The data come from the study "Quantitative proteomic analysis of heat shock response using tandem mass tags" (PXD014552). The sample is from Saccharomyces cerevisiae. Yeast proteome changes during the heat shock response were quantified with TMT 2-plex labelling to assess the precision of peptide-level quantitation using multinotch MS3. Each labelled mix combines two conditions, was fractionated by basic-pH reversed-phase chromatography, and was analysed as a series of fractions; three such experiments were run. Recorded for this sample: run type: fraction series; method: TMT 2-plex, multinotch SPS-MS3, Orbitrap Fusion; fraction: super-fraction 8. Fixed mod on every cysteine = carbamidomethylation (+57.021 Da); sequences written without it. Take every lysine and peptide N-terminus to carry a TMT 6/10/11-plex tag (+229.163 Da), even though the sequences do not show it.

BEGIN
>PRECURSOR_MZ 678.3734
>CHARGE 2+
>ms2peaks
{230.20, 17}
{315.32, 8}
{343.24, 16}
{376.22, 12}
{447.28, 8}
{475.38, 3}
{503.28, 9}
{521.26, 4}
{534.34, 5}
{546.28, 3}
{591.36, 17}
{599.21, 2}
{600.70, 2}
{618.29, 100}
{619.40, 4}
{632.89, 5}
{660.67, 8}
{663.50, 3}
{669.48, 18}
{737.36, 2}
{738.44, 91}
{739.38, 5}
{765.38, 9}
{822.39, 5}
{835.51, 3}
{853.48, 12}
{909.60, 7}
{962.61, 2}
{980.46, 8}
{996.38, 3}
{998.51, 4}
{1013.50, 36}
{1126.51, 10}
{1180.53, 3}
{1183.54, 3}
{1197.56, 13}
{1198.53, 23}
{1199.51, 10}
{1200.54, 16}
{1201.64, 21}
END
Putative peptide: LCDFGSAK (tentative); else ICDFGSAK (tentative)
I/L variants: identical fragment masses.
Measured neutral mass: 1354.732 Da
Fragment ions for the leading candidate:
343.24,b1
503.28,b2
534.34,y3
591.36,y4
618.29,b3
738.44,y5
765.38,b4
822.39,b5
853.48,y6
980.46,b7
1013.50,y7